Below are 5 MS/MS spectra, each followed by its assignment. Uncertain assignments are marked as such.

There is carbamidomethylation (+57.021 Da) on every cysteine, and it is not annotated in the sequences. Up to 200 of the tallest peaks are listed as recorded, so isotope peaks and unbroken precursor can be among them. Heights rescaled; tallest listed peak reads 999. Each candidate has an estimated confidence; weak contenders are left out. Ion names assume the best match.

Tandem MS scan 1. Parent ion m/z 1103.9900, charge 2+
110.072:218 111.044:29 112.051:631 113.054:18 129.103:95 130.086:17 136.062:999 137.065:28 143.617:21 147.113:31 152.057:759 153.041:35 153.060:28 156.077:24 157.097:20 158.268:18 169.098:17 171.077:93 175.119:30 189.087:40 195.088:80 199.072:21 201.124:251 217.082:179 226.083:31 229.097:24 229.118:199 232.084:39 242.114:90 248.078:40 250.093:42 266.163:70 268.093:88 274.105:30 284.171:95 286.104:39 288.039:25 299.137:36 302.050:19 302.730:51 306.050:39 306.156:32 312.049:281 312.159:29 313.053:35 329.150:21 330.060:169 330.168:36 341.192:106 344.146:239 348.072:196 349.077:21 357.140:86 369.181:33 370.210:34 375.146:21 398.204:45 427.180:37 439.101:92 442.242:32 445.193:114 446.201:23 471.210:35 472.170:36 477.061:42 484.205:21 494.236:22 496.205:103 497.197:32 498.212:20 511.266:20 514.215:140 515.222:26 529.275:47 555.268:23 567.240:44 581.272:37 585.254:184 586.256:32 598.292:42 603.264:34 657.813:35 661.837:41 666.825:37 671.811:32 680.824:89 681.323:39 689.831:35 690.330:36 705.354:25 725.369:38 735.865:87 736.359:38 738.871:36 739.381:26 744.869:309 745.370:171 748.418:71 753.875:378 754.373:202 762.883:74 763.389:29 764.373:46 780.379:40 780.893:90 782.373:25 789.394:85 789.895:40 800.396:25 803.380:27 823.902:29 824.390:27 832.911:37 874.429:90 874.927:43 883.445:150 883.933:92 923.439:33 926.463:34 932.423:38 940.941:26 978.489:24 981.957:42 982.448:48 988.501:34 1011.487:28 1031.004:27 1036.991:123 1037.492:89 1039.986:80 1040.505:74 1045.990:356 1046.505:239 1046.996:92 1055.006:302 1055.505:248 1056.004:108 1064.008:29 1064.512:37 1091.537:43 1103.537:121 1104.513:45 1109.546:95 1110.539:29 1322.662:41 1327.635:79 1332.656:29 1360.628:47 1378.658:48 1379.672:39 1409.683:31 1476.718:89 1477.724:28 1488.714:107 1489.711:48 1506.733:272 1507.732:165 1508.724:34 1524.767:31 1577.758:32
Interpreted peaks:
immonium H: 110.07
y1-H2O: 129.10
y1-NH3: 130.09
y1: 147.11
a2: 201.12
b2: 229.12
internal-PSG: 242.11
y2-H2O: 266.16
y2: 284.17
internal-PSGG: 299.14
internal-LDT: 330.17
y3: 341.19
b3: 344.15
internal-PSGGV: 398.20
b4-H2O: 427.18
y4: 442.24
b4: 445.19
y5-H2O: 511.27
b5-H2O: 514.22
b5-H2O+i: 515.22
y5: 529.28
y11-NH3^2: 567.24
b6-H2O: 585.25
b6-H2O+i: 586.26
y6-H3PO4: 598.29
b6: 603.26
y15-H3PO4^2: 661.84
y16-H3PO4^2: 705.35
y17-H3PO4^2: 753.88
y17-H3PO4^2+i: 754.37
y8-H3PO4: 782.37
y18-H3PO4^2: 789.39
y18-H3PO4^2+i: 789.90
y19-H3PO4^2: 832.91
y20-H3PO4^2: 883.45
y20^2: 932.42
y21-H3PO4^2: 940.94
b22-H3PO4^2: 981.96
parent-H3PO4^2: 1055.01
parent-H3PO4^2+i: 1055.51
parent-H3PO4^2+2i: 1056.00
y12-H3PO4: 1109.55
y15-H3PO4: 1322.66
b15: 1327.64
y16-H3PO4: 1409.68
y17-H3PO4: 1506.73
y17-H3PO4+i: 1507.73
y17-H3PO4+2i: 1508.72
Putative peptide: DLDTSAPSGGVGGGRPSS(ph)STGHK
How sure: medium
Not ruled out: DLDTSAPSGGVGGGRPS(ph)SSTGHK, very low
Organism: Neurospora crassa

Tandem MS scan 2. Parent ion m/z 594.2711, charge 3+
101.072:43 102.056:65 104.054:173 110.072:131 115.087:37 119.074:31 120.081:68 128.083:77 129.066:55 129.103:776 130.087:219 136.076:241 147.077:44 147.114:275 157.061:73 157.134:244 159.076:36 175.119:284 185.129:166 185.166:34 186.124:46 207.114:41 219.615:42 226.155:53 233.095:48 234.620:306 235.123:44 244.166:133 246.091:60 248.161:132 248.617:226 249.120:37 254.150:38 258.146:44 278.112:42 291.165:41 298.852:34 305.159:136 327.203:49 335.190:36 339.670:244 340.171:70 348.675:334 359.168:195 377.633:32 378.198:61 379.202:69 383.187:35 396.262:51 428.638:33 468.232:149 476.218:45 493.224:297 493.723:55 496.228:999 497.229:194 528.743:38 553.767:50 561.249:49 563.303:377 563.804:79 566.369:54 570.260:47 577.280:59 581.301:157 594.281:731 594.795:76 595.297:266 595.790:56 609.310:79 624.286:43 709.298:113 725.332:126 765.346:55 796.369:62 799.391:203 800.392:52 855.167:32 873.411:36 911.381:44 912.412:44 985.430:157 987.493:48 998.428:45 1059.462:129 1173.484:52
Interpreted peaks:
immonium M: 104.05
immonium H: 110.07
y1-H2O: 129.10
y1-NH3: 130.09
y1: 147.11
internal-TM: 233.10
internal-MN: 246.09
y2: 248.16
b4^2: 248.62
b4^2+i: 249.12
b5^2: 305.16
b6-H2O^2: 339.67
b6-H2O^2+i: 340.17
b6^2: 348.68
b3: 359.17
y3: 379.20
b7-H2O^2: 383.19
a4: 468.23
y4-NH3: 476.22
b9^2: 493.22
b9^2+i: 493.72
b4: 496.23
b4+i: 497.23
b10^2: 528.74
b11-H2O^2: 570.26
b5: 609.31
y5: 624.29
y6: 725.33
y7: 796.37
b9: 985.43
y9: 998.43
Putative peptide: SRDHLSSSDATMNMTK
How sure: high
Organism: Neurospora crassa | Order not fixed by the main ion series: S1-D3, S8-D9, M12-N13

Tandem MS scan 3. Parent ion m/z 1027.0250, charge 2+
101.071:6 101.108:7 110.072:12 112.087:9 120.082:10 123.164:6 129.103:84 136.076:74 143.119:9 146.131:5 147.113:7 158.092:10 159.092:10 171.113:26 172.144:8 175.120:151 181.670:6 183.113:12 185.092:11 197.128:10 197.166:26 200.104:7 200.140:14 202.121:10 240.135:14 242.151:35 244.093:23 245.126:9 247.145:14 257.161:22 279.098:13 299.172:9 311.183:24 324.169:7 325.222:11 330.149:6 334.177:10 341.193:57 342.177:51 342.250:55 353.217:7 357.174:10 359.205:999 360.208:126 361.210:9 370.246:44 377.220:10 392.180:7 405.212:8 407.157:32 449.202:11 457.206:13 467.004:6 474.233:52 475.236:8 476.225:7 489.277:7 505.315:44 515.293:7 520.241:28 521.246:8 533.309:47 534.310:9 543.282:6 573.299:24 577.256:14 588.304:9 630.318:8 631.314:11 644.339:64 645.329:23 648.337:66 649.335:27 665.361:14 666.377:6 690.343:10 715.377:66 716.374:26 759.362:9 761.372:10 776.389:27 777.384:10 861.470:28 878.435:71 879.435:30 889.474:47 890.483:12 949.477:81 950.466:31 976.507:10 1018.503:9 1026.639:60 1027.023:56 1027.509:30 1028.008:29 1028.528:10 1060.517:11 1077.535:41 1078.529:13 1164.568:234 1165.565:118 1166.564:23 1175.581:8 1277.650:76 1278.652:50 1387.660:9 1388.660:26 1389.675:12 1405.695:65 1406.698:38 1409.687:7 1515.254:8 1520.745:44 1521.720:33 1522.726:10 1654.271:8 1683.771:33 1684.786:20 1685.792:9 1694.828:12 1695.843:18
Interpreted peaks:
immonium Q: 101.07
a1: 101.11
immonium R-NH3: 112.09
immonium Y: 136.08
internal-GL-CO: 143.12
y1-NH3: 158.09
internal-GL: 171.11
a2: 172.14
y1: 175.12
b2-NH3: 183.11
internal-PS: 185.09
internal-QA: 200.10
b2: 200.14
b3-NH3: 240.14
internal-QI: 242.15
internal-DQ: 244.09
y2-NH3: 245.13
b3: 257.16
internal-YD: 279.10
internal-GLY: 334.18
y3-H2O: 341.19
y3-NH3: 342.18
a4: 342.25
b4-NH3: 353.22
y3: 359.21
y3+i: 360.21
y3+2i: 361.21
b4: 370.25
internal-LYD: 392.18
internal-AGLY: 405.21
internal-YDQ: 407.16
internal-GLYD: 449.20
y4-NH3: 457.21
y4: 474.23
y4+i: 475.24
a5: 505.32
b5-H2O: 515.29
internal-LYDQ: 520.24
internal-LYDQ+i: 521.25
b5: 533.31
b5+i: 534.31
y5: 573.30
b11^2: 588.30
b6-H2O: 630.32
b6-NH3: 631.31
y6: 644.34
b6: 648.34
b6+i: 649.34
y7: 715.38
y7+i: 716.37
b7-NH3: 759.36
b7: 776.39
y8: 878.44
y8+i: 879.44
b8: 889.47
b8+i: 890.48
y9: 949.48
b9: 976.51
parent-NH3^2: 1018.50
parent^2: 1027.02
y10-NH3: 1060.52
y10: 1077.54
y10+i: 1078.53
y11: 1164.57
y11+i: 1165.57
y11+2i: 1166.56
y12: 1277.65
y12+i: 1278.65
y13: 1405.70
y13+i: 1406.70
y14: 1520.75
b16: 1694.83
b16+i: 1695.84
Putative peptide: KAGLYDQISQAYAAVDPSR
How sure: high
Organism: Neurospora crassa | Order not fixed by the main ion series: K1-A2, P17-S18

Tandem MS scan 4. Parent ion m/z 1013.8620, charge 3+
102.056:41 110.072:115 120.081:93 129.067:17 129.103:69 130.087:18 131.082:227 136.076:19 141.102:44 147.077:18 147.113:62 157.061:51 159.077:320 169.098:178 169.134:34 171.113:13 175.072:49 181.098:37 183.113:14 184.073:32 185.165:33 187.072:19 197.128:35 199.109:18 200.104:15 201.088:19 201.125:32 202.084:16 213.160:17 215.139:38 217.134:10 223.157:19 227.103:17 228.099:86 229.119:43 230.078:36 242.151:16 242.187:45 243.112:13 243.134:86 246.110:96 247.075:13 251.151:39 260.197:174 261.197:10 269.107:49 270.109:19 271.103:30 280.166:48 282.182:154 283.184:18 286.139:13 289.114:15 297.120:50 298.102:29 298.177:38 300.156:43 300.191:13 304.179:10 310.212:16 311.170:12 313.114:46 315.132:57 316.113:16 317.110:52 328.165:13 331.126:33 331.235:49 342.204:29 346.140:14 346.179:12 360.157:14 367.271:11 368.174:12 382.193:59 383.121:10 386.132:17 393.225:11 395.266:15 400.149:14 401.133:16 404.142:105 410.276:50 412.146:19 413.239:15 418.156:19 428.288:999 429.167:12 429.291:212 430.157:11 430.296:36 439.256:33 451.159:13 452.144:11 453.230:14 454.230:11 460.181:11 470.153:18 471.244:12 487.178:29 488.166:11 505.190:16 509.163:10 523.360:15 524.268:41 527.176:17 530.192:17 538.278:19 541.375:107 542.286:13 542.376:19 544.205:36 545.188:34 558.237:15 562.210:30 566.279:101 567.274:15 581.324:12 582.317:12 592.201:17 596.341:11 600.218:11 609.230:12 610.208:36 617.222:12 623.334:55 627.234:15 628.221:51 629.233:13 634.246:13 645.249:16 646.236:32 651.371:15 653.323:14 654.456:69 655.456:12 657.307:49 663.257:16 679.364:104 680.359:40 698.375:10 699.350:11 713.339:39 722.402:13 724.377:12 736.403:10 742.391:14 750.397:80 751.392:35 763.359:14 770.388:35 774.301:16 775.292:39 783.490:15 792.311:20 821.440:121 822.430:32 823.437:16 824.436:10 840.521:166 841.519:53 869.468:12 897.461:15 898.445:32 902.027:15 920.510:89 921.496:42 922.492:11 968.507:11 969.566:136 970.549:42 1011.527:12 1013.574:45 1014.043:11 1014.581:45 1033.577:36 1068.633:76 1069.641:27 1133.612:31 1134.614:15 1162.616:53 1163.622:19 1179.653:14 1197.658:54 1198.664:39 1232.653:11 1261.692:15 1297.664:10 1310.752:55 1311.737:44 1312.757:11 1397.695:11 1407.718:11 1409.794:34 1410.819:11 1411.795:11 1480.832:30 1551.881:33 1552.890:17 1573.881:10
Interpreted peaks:
immonium E: 102.06
immonium H: 110.07
immonium F: 120.08
y1-H2O: 129.10
y1-NH3: 130.09
a2: 131.08
internal-PA-CO: 141.10
internal-SS-CO: 147.08
y1: 147.11
internal-SS-H2O: 157.06
b2: 159.08
internal-PA: 169.10
internal-AV: 171.11
internal-SS: 175.07
internal-PT-H2O: 181.10
internal-TV-H2O: 183.11
internal-SN-H2O: 184.07
internal-VL-CO: 185.17
internal-EG: 187.07
internal-PT: 199.11
internal-TV: 201.13
internal-SN: 202.08
internal-VL: 213.16
internal-LE-CO: 215.14
internal-HI-CO: 223.16
b3-H2O: 228.10
internal-EV: 229.12
internal-ND: 230.08
internal-AAV: 242.15
y2-H2O: 242.19
internal-LE: 243.13
b3: 246.11
internal-HI: 251.15
y2: 260.20
internal-MH: 269.11
internal-MH+i: 270.11
internal-SSN-H2O: 271.10
internal-PTV-H2O: 280.17
internal-LPA: 282.18
internal-LPA+i: 283.18
internal-VEG: 286.14
internal-SSN: 289.11
internal-EGE-H2O: 298.10
internal-PTV: 298.18
internal-GEL: 300.16
internal-NDT-H2O: 313.11
b4-H2O: 315.13
internal-EGE: 316.11
internal-SND: 317.11
internal-TFP-H2O: 328.17
internal-NDT: 331.13
y3: 331.24
internal-VLE: 342.20
internal-TFP: 346.18
internal-VMH: 368.17
internal-MHI: 382.19
internal-HIAA: 393.23
internal-LLPA: 395.27
internal-SSND: 404.14
y4-H2O: 410.28
internal-AVLE: 413.24
internal-SNDT: 418.16
y4: 428.29
y4+i: 429.29
b5-NH3: 430.16
y4+2i: 430.30
internal-MHIA: 453.23
internal-LEVE: 471.24
y5: 541.38
y5+i: 542.38
b6-H2O: 544.21
b6-NH3: 545.19
b6: 562.21
internal-PTVMH: 566.28
b7-H2O: 645.25
b7-NH3: 646.24
y6: 654.46
y6+i: 655.46
b7: 663.26
internal-PTVMHI: 679.36
y7: 783.49
b8-H2O: 792.31
y8: 840.52
y8+i: 841.52
y9: 969.57
y10: 1068.63
y10+i: 1069.64
y11-H2O: 1179.65
b25-H2O^2: 1297.66
y12: 1310.75
Putative peptide: SASSNDTFPTVMHIAAVLEVEGELLPALK
How sure: high
Organism: Neurospora crassa | Order not fixed by the main ion series: S1-A2, S4-D6, F8-V17, L18-E19

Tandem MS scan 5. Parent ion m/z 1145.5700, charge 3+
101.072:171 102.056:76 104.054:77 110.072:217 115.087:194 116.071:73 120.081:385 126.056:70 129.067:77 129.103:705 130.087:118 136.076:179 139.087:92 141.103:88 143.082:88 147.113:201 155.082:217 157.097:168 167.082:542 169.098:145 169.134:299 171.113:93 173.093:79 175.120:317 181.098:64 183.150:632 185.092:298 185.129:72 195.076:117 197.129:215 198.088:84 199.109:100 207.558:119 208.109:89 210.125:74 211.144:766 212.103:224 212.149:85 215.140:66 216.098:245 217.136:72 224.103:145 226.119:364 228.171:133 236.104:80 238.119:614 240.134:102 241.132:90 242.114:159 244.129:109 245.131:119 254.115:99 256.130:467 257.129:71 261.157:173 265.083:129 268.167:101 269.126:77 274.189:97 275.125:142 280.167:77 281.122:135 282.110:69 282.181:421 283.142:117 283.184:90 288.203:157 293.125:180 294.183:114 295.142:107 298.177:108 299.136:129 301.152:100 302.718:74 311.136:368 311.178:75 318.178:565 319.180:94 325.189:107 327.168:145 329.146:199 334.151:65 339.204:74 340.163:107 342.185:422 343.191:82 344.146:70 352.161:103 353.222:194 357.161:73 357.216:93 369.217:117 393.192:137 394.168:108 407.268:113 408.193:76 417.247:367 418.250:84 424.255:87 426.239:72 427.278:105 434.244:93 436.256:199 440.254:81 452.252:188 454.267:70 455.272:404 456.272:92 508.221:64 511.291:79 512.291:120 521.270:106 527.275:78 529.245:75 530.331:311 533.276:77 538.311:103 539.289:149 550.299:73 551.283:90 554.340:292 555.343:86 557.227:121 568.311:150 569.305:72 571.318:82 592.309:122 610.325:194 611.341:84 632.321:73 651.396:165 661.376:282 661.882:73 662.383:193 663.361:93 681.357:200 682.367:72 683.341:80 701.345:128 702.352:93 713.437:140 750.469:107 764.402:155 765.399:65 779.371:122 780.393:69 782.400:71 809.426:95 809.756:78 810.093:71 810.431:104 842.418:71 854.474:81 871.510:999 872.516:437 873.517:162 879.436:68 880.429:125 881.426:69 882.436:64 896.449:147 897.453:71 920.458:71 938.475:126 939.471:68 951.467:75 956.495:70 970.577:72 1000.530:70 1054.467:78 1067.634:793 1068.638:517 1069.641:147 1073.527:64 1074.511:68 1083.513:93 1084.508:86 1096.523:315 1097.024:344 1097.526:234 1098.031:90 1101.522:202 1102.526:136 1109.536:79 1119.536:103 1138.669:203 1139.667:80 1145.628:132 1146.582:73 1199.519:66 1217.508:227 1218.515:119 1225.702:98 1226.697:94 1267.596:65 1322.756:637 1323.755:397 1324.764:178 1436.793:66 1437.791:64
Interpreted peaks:
immonium E: 102.06
immonium M: 104.05
y1-H2O: 129.10
y1-NH3: 130.09
immonium Y: 136.08
y1: 147.11
b2-NH3: 211.14
b2-NH3+i: 212.15
internal-PGS-H2O: 224.10
b2: 228.17
internal-PSA-H2O: 238.12
internal-PGS: 242.11
y2-NH3: 244.13
internal-PSA: 256.13
y2: 261.16
internal-APV: 268.17
internal-SPL-H2O: 280.17
internal-PLA: 282.18
internal-PLA+i: 283.18
internal-PVP: 294.18
internal-SPL: 298.18
internal-NPS: 299.14
y3-NH3: 301.15
y3: 318.18
y3+i: 319.18
internal-PGSS: 329.15
b3-H2O: 339.20
internal-PIM: 342.19
internal-PIM+i: 343.19
internal-PLAA: 353.22
b3: 357.22
internal-SPLA: 369.22
internal-PVPI: 407.27
y4: 417.25
y4+i: 418.25
b4-H2O: 426.24
y8^2: 436.26
internal-PSAPV: 452.25
internal-PLAAT: 454.27
internal-PIML: 455.27
internal-PIML+i: 456.27
y5: 530.33
internal-PVPIM: 538.31
internal-PIMLV: 554.34
internal-PIMLV+i: 555.34
internal-PLAATN: 568.31
b6: 632.32
internal-PVPIML: 651.40
y6: 661.38
y6+i: 662.38
b7-H3PO4: 701.35
b7-H3PO4+i: 702.35
y8: 871.51
y8+i: 872.52
y8+2i: 873.52
y9: 970.58
y10: 1067.63
y10+i: 1068.64
y10+2i: 1069.64
b11-H3PO4: 1119.54
y11: 1138.67
y11+i: 1139.67
b11: 1217.51
b11+i: 1218.52
y12: 1225.70
y12+i: 1226.70
y13: 1322.76
y13+i: 1323.76
y13+2i: 1324.76
y14: 1436.79
y14+i: 1437.79
Putative peptide: VKESTSS(ph)PSAYPGSSPLAATNPSAPVPIMLVGNK
How sure: low
Not ruled out: VKES(ph)TSSPSAYPGSSPLAATNPSAPVPIMLVGNK, very low; VKESTS(ph)SPSAYPGSSPLAATNPSAPVPIMLVGNK, very low; VKESTSSPS(ph)AYPGSSPLAATNPSAPVPIMLVGNK, very low

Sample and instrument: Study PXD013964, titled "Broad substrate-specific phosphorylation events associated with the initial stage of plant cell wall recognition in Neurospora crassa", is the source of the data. This one is from Neurospora crassa. Cleavage enzyme: trypsin. Instrument used: Q Exactive.